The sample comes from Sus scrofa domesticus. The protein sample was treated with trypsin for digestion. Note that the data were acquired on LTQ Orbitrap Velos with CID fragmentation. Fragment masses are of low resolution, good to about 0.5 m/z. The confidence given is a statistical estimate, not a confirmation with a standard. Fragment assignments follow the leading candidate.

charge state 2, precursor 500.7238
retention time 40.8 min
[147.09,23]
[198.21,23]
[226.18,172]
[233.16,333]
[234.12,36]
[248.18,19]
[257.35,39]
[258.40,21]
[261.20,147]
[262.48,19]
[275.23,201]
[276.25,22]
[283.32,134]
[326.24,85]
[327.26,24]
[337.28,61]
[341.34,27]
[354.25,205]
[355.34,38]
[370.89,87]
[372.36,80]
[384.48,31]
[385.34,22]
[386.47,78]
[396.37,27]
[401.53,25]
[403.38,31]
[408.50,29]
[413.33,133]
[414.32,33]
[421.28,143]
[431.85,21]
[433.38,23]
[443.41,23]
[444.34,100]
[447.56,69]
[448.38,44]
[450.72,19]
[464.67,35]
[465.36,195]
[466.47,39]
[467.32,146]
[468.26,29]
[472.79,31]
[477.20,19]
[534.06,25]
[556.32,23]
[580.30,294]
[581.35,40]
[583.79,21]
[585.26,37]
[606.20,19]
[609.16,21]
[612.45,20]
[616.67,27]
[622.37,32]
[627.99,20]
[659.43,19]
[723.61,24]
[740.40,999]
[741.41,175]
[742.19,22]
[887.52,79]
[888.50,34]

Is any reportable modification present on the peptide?
Yes, modified as follows: carbamidomethylation on C3, carbamidomethylation on C5 and carbamidomethylation on C6.

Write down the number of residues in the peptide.
Number of residues: 7.

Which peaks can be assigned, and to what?
ion	m/z
y3 +C[+57.0215]C[+57.0215]K	467.32
y4 +L	580.30
y5 +C[+57.0215]	740.40
y5++	370.89
y6 +F	887.52
y6++	444.34
b2 +IF	261.20
b3 +C[+57.0215]	421.28
b3-H2O	403.38
a2	233.16
y3 iso1	468.26
y4 iso1	581.35
y5 iso1	741.41
y6 iso1	888.50

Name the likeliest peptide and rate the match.
1. IFC[+57.0215]LC[+57.0215]C[+57.0215]K, 95%

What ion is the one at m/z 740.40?
For m/z 740.40, the assignment is y5: the last 5 residues (CLCCK), charge 1+.